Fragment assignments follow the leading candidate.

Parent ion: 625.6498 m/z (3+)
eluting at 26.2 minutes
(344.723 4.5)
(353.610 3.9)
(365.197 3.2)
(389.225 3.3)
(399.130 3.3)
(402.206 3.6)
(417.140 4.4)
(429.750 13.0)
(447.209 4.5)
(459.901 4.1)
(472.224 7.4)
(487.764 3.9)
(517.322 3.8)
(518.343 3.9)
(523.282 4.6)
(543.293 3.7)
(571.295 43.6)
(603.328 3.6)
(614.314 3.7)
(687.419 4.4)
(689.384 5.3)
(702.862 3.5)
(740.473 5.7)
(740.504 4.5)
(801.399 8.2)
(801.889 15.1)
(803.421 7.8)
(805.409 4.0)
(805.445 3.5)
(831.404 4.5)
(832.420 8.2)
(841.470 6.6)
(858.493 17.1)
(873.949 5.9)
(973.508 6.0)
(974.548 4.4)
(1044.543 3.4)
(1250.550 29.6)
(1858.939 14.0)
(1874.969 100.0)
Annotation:
mz,ion
389.225,y(3)
517.322,y(4)
687.419,y(6)
858.493,y(8)
429.750,y(8)^2
973.508,y(9)
1044.543,y(10)
472.224,b(4)
571.295,b(5)
831.404,b(7)
801.399,b(15)^2
841.470,y(8)-17
543.293,a(5)
Likeliest peptide: ARDEVPYAN(+0.98)GNGLKDVR
Match probability: 0.90
PTMs: deamidation on N9
Theoretical neutral mass: 1873.9282 Da
Error: -0.4 ppm
Share of listed intensity explained: 32%
Bonds covered: 9 of 16
Neutral mass: 1873.928 Da
Order taken from the database: A1-E4, P6-Y7, G10-N11, G12-L13, V16-R17

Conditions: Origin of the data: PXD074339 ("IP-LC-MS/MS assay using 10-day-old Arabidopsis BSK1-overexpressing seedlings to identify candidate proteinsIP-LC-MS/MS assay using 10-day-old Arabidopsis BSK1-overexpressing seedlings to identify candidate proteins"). Sampled organism(s): Arabidopsis thaliana. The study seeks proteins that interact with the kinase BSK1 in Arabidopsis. Sample conditions: material: seedlings; time: 10 days; extract: anti-GFP immunoprecipitation. The protease here was trypsin. Mass spectrometer: timsTOF Pro. Fragmentation method: CID.